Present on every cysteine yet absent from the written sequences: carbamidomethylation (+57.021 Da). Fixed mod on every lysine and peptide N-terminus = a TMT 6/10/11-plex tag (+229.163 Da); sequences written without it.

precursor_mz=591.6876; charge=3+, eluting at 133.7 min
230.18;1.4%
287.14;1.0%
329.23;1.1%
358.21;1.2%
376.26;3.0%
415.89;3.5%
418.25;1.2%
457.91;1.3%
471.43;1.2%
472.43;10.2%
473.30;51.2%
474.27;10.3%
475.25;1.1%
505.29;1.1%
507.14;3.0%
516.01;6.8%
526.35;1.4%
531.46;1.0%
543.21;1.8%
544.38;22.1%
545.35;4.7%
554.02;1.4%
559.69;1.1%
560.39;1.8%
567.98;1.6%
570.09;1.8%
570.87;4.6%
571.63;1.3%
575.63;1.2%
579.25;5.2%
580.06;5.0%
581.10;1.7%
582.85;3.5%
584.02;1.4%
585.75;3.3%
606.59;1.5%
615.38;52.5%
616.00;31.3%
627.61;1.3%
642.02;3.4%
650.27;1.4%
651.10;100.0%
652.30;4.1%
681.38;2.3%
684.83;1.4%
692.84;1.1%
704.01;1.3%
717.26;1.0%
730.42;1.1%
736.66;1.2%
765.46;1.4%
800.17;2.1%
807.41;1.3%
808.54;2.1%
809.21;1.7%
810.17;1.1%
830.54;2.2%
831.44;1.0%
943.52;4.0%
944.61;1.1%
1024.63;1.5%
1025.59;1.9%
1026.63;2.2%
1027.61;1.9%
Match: ETSGIILSQAAPK (prob. 0.99)
Formula: C73[13C]8H139N17[15N]2O24 | Mass error: -2.2 ppm | Share of listed intensity explained: 68% | Bond coverage: 5 of 12 | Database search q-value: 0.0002 | Residues whose order the peaks leave open: E1-S8
Identified fragments: y1 at 376.26, y7++ or b7++ at 472.43, y2 at 473.30, y2 M+1 at 474.27, b8++ at 516.01, y3 at 544.38, y3 M+1 at 545.35, b9-H2O++ at 570.87, y4 at 615.38, b11-H2O++ at 642.02, b11++ at 651.10

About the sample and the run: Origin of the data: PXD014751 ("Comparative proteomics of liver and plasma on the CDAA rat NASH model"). The sample originates from Rattus norvegicus. Sample conditions: strain: Han Wistar (RjHan:WI); time: 12 weeks on diet; diet: CDAA and CSAA animals mixed in one TMT plex. For digestion, trypsin was used. Recorded with CID fragmentation (instrument: Orbitrap Fusion Lumos). Low-resolution MS/MS; allow 0.5 m/z on fragment masses.